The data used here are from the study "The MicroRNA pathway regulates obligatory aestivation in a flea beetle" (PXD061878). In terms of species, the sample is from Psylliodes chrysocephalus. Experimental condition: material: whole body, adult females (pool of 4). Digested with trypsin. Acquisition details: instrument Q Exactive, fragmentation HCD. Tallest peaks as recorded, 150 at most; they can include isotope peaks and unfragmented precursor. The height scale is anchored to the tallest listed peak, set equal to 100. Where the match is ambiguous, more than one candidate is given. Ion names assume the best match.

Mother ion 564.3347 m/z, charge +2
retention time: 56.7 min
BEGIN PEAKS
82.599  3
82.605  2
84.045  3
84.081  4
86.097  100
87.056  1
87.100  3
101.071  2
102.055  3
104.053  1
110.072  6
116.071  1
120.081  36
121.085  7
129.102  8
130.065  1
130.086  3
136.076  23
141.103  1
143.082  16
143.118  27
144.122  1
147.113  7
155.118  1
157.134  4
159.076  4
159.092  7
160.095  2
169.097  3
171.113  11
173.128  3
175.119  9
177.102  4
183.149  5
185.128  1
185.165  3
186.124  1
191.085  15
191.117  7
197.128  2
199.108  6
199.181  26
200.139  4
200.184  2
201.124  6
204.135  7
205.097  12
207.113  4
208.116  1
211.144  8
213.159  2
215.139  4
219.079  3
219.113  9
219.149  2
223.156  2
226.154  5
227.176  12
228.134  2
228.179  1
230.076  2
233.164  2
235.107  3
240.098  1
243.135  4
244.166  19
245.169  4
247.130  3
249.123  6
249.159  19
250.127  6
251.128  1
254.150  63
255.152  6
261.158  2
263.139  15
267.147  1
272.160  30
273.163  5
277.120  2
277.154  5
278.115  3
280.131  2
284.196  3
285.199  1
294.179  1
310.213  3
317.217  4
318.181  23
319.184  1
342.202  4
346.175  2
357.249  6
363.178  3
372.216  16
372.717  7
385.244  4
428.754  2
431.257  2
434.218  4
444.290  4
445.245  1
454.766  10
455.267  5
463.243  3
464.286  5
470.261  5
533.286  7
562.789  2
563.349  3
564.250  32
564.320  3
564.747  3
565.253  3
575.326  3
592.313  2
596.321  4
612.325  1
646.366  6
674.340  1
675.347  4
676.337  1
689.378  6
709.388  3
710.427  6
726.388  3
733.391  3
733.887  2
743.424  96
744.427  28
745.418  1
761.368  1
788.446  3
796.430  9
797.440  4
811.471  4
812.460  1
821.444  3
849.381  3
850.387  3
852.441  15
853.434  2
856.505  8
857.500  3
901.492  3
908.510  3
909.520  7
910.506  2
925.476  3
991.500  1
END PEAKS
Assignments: y1 at 175.119, y3 at 363.178, y4 at 434.218, y5 at 533.286, y5(2+) at 267.147, y6 at 646.366, y7 at 743.424, y7(2+) at 372.216, y8 at 856.505, y8(2+) at 428.754, b2 at 159.076, b3 at 272.160, b4 at 385.244, y7-NH3 at 726.388, b3-H2O at 254.150, b5-H2O at 464.286, a3 at 244.166, a4 at 357.249, int(VA-CO) at 143.118, int(VA) at 171.113, int(SI-CO) at 173.128, int(IP-CO) at 183.149, int(LV-CO) at 185.165, int(II-CO) at 199.181, int(SI) at 201.124, int(IP) at 211.144, int(LV) at 213.159, int(II) at 227.176, int(VAG) at 228.134, int(LVA) at 284.196, int(PLV) at 310.213, immonium L/I at 86.097, immonium M at 104.053, immonium L/I isotope at 87.100, int(VA-CO) isotope at 144.122, int(II-CO) isotope at 200.184, int(II) isotope at 228.179, a3 isotope at 245.169, b3-H2O isotope at 255.152, b3 isotope at 273.163, int(LVA) isotope at 285.199, y7(2+) isotope at 372.717, y7 isotope at 744.427, y8 isotope at 857.500
Ranking: {"ASIIPLVAGMR": "secure"}
PTMs: none | Monoisotopic mass: 1126.6533 Da | Explained intensity: 52% | Backbone bonds with an ion: 8 of 10 | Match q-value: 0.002 | Observed mass: 1126.655 Da